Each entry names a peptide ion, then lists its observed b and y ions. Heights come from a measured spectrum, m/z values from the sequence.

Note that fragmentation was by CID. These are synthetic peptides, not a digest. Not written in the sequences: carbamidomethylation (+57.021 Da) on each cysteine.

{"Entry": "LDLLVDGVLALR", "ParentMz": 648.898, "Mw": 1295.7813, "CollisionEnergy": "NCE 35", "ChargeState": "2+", "peakList": {"1183.704": [1, "y11"],"1122.677": [8, "b11"],"1068.678": [3, "y10"],"1009.593": [14, "b10"],"955.594": [18, "y9"],"938.556": [20, "b9"],"842.509": [68, "y8"],"825.472": [19, "b8"],"743.441": [88, "y7"],"726.403": [4, "b7"],"669.382": [49, "b6"],"628.414": [100, "y6"],"592.356": [5, "y11^2"],"571.393": [12, "y5"],"554.355": [51, "b5"],"534.842": [17, "y10^2"],"478.300": [2, "y9^2"],"472.324": [28, "y4"],"455.286": [22, "b4"],"372.224": [1, "y7^2"],"359.240": [23, "y3"],"342.202": [26, "b3"],"288.203": [11, "y2"],"229.118": [3, "b2"]}}

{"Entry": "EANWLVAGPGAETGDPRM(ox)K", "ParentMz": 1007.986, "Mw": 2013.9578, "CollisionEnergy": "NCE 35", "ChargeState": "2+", "peakList": {"1868.860": [1, "b18"],"1721.824": [1, "b17"],"1700.842": [1, "y16"],"1565.723": [1, "b16"],"1514.763": [3, "y15"],"1468.670": [45, "b15"],"1401.679": [11, "y14"],"1353.643": [1, "b14"],"1302.611": [22, "y13"],"1296.622": [2, "b13"],"1231.574": [27, "y12"],"1195.574": [6, "b12"],"1174.552": [15, "y11"],"1077.499": [2, "y10"],"1066.532": [5, "b11"],"1020.478": [1, "y9"],"949.441": [6, "y8"],"943.465": [7, "y18^2"],"938.473": [1, "b9"],"934.933": [2, "b18^2"],"907.946": [3, "y17^2"],"861.416": [11, "b17^2"],"850.925": [5, "y16^2"],"841.420": [6, "b8"],"820.398": [7, "y7"],"784.399": [4, "b7"],"719.350": [1, "y6"],"713.362": [6, "b6"],"701.343": [4, "y14^2"],"662.329": [1, "y5"],"651.809": [3, "y13^2"],"616.290": [1, "y12^2"],"614.293": [6, "b5"],"547.302": [100, "y4"],"539.253": [2, "y10^2"],"501.209": [2, "b4"],"450.249": [3, "y3"],"315.130": [1, "b3"],"294.148": [1, "y2"]}}

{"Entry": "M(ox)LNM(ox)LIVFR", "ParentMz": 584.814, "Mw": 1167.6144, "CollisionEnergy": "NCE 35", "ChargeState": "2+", "peakList": {"1021.586": [4, "y8"],"994.510": [9, "b8"],"908.502": [60, "y7"],"847.442": [19, "b7"],"794.459": [21, "y6"],"748.373": [37, "b6"],"647.424": [19, "y5"],"635.289": [12, "b5"],"534.340": [32, "y4"],"522.205": [10, "b4"],"511.297": [3, "y8^2"],"454.755": [11, "y7^2"],"421.256": [100, "y3"],"375.170": [7, "b3"],"324.216": [3, "y5^2"],"322.187": [50, "y2"],"267.674": [1, "y4^2"],"261.127": [12, "b2"],"175.119": [6, "y1"]}}

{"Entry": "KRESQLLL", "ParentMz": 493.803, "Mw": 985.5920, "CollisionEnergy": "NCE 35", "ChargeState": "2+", "peakList": {"858.504": [1, "y7"],"855.505": [3, "b7"],"742.421": [21, "b6"],"702.403": [1, "y6"],"629.337": [6, "b5"],"573.361": [1, "y5"],"501.278": [1, "b4"],"486.329": [1, "y4"],"429.756": [1, "y7^2"],"428.256": [100, "b7^2"],"414.246": [60, "b3"],"371.714": [21, "b6^2"],"358.270": [4, "y3"],"315.172": [1, "b5^2"],"285.203": [2, "b2"],"251.143": [1, "b4^2"],"245.186": [7, "y2"]}}

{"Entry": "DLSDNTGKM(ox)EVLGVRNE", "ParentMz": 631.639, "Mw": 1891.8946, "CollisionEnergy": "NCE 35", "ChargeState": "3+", "peakList": {"1376.636": [1, "b13"],"1247.641": [1, "y11"],"1206.531": [6, "b11"],"1190.620": [1, "y10"],"1107.462": [3, "b10"],"1062.525": [1, "y9"],"978.420": [2, "b9"],"915.489": [2, "y8"],"889.441": [6, "y16^2"],"873.428": [45, "b16^2"],"832.899": [19, "y15^2"],"831.384": [5, "b8"],"816.406": [42, "b15^2"],"789.383": [8, "y14^2"],"786.447": [8, "y7"],"738.356": [24, "b14^2"],"703.289": [7, "b7"],"688.822": [48, "b13^2"],"687.378": [47, "y6"],"674.848": [5, "y12^2"],"660.311": [99, "b12^2"],"646.268": [11, "b6"],"624.324": [9, "y11^2"],"603.769": [65, "b11^2"],"574.294": [100, "y5"],"554.235": [19, "b10^2"],"545.220": [11, "b5"],"517.273": [29, "y4"],"458.248": [4, "y8^2"],"431.177": [3, "b4"],"418.204": [12, "y3"],"416.196": [2, "b8^2"],"344.193": [6, "y6^2"],"316.150": [7, "b3"],"262.103": [7, "y2"],"259.140": [5, "y4^2"],"229.118": [5, "b2"]}}

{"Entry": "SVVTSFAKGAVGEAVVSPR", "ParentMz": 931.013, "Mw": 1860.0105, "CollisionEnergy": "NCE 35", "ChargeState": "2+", "peakList": {"1686.906": [1, "b18"],"1674.917": [1, "y17"],"1589.853": [2, "b17"],"1575.849": [5, "y16"],"1502.821": [11, "b16"],"1474.801": [6, "y15"],"1403.753": [5, "b15"],"1387.769": [9, "y14"],"1304.684": [3, "b14"],"1240.701": [24, "y13"],"1233.647": [4, "b13"],"1169.664": [32, "y12"],"1104.605": [2, "b12"],"1047.583": [14, "b11"],"1041.569": [100, "y11"],"984.547": [18, "y10"],"948.515": [8, "b10"],"913.510": [55, "y9"],"887.497": [6, "y18^2"],"877.478": [14, "b9"],"837.962": [17, "y17^2"],"820.456": [5, "b8"],"814.442": [43, "y8"],"795.430": [2, "b17^2"],"788.428": [16, "y16^2"],"757.420": [7, "y7"],"737.904": [7, "y15^2"],"702.380": [1, "b15^2"],"694.388": [3, "y14^2"],"692.361": [6, "b7"],"628.378": [15, "y6"],"621.324": [3, "b6"],"620.854": [1, "y13^2"],"585.336": [12, "y12^2"],"557.341": [8, "y5"],"524.295": [1, "b11^2"],"521.288": [1, "y11^2"],"474.256": [2, "b5"],"458.272": [7, "y4"],"457.259": [1, "y9^2"],"439.243": [1, "b9^2"],"387.224": [1, "b4"],"359.204": [7, "y3"],"286.176": [1, "b3"],"272.172": [1, "y2"]}}

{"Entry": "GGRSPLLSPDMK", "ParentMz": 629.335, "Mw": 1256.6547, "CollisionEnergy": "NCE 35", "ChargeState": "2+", "peakList": {"1143.619": [1, "y10"],"1111.556": [16, "b11"],"987.518": [6, "y9"],"980.516": [100, "b10"],"900.486": [7, "y8"],"865.489": [1, "b9"],"803.433": [1, "y7"],"768.436": [41, "b8"],"690.349": [6, "y6"],"681.404": [34, "b7"],"600.824": [6, "y11^2"],"577.265": [25, "y5"],"572.313": [2, "y10^2"],"568.320": [9, "b6"],"556.282": [3, "b11^2"],"494.263": [1, "y9^2"],"490.233": [31, "y4"],"455.236": [1, "b5"],"433.248": [1, "b9^2"],"402.220": [1, "y7^2"],"393.180": [2, "y3"],"384.722": [1, "b8^2"],"358.183": [3, "b4"],"341.206": [1, "b7^2"],"278.153": [38, "y2"],"271.151": [4, "b3"]}}

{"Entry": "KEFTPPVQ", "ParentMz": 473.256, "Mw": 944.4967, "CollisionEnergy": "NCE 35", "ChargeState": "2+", "peakList": {"817.409": [1, "y7"],"799.435": [75, "b7"],"700.366": [3, "b6"],"688.366": [1, "y6"],"603.314": [6, "b5"],"541.298": [7, "y5"],"506.261": [77, "b4"],"440.250": [100, "y4"],"405.213": [8, "b3"],"400.221": [5, "b7^2"],"350.687": [4, "b6^2"],"343.198": [5, "y3"],"302.160": [1, "b5^2"],"258.145": [3, "b2"],"246.145": [2, "y2"],"147.076": [20, "y1"]}}

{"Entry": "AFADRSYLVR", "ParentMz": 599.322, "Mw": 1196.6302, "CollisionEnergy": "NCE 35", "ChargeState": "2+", "peakList": {"1126.600": [1, "y9"],"1023.526": [40, "b9"],"979.532": [1, "y8"],"924.457": [26, "b8"],"908.495": [1, "y7"],"811.373": [8, "b7"],"793.468": [1, "y6"],"648.310": [2, "b6"],"637.367": [21, "y5"],"563.804": [3, "y9^2"],"561.278": [7, "b5"],"550.335": [8, "y4"],"512.267": [1, "b9^2"],"490.270": [3, "y8^2"],"462.732": [1, "b8^2"],"454.751": [4, "y7^2"],"406.190": [1, "b7^2"],"405.177": [1, "b4"],"397.238": [100, "y6^2"],"387.271": [4, "y3"],"319.187": [1, "y5^2"],"290.150": [1, "b3"],"281.143": [1, "b5^2"],"274.187": [3, "y2"],"219.113": [5, "b2"],"175.119": [8, "y1"]}}

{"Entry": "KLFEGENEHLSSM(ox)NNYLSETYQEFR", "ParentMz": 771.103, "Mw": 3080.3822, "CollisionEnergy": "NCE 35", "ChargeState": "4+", "peakList": {"1518.689": [1, "b13"],"1454.143": [1, "b24^2"],"1449.664": [1, "y11"],"1380.608": [1, "b23^2"],"1335.622": [1, "y10"],"1316.087": [1, "b22^2"],"1284.622": [1, "b11"],"1282.553": [1, "y21^2"],"1252.058": [1, "b21^2"],"1197.590": [1, "b10"],"1189.521": [1, "y19^2"],"1172.558": [9, "y9"],"1170.526": [5, "b20^2"],"1132.500": [1, "y18^2"],"1120.002": [10, "b19^2"],"1084.506": [1, "b9"],"1059.474": [28, "y8"],"1055.481": [8, "b18^2"],"1011.965": [35, "b17^2"],"999.449": [1, "y16^2"],"985.103": [1, "y24^3"],"972.442": [8, "y7"],"969.764": [12, "b24^3"],"955.423": [68, "b16^2"],"947.447": [2, "b8"],"947.408": [2, "y23^3"],"942.907": [2, "y15^2"],"920.741": [6, "b23^3"],"899.391": [1, "y14^2"],"898.385": [1, "y22^3"],"877.727": [6, "b22^3"],"873.891": [29, "b15^2"],"855.875": [1, "y13^2"],"855.371": [1, "y21^3"],"843.400": [15, "y6"],"836.364": [1, "y20^3"],"835.041": [3, "b21^3"],"818.404": [1, "b7"],"816.870": [2, "b14^2"],"793.350": [1, "y19^3"],"782.357": [1, "y12^2"],"780.686": [5, "b20^3"],"759.848": [5, "b13^2"],"755.336": [2, "y18^3"],"747.004": [5, "b19^3"],"742.352": [21, "y5"],"725.336": [2, "y11^2"],"712.321": [1, "y17^3"],"704.361": [15, "b6"],"703.990": [15, "b18^3"],"686.331": [2, "b12^2"],"674.979": [30, "b17^3"],"668.314": [1, "y10^2"],"642.815": [3, "b11^2"],"637.284": [100, "b16^3"],"599.299": [3, "b10^2"],"586.783": [4, "y9^2"],"582.930": [16, "b15^3"],"579.289": [18, "y4"],"575.319": [1, "b5"],"542.757": [1, "b9^2"],"530.241": [5, "y8^2"],"518.297": [1, "b4"],"486.725": [1, "y7^2"],"474.227": [1, "b8^2"],"451.230": [8, "y3"],"422.203": [2, "y6^2"],"399.868": [1, "b10^3"],"389.255": [1, "b3"],"371.680": [2, "y5^2"],"362.173": [1, "b9^3"],"322.187": [7, "y2"],"290.148": [1, "y4^2"],"288.163": [1, "b5^2"],"242.186": [1, "b2"],"226.119": [1, "y3^2"]}}

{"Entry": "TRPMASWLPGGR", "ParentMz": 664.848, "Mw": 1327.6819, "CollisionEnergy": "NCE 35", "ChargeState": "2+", "peakList": {"1154.578": [8, "b11"],"1097.556": [2, "b10"],"1071.540": [100, "y10"],"1040.535": [1, "b9"],"974.488": [4, "y9"],"943.482": [36, "b8"],"843.447": [14, "y8"],"830.398": [8, "b7"],"772.410": [12, "y7"],"685.378": [7, "y6"],"644.318": [5, "b6"],"614.324": [4, "y11^2"],"577.792": [1, "b11^2"],"557.286": [4, "b5"],"549.282": [1, "b10^2"],"536.274": [12, "y10^2"],"520.771": [1, "b9^2"],"499.299": [7, "y5"],"486.249": [2, "b4"],"472.245": [1, "b8^2"],"422.227": [1, "y8^2"],"415.703": [1, "b7^2"],"386.215": [19, "y4"],"355.209": [1, "b3"],"343.193": [1, "y6^2"],"289.162": [1, "y3"],"258.156": [14, "b2"],"232.140": [1, "y2"]}}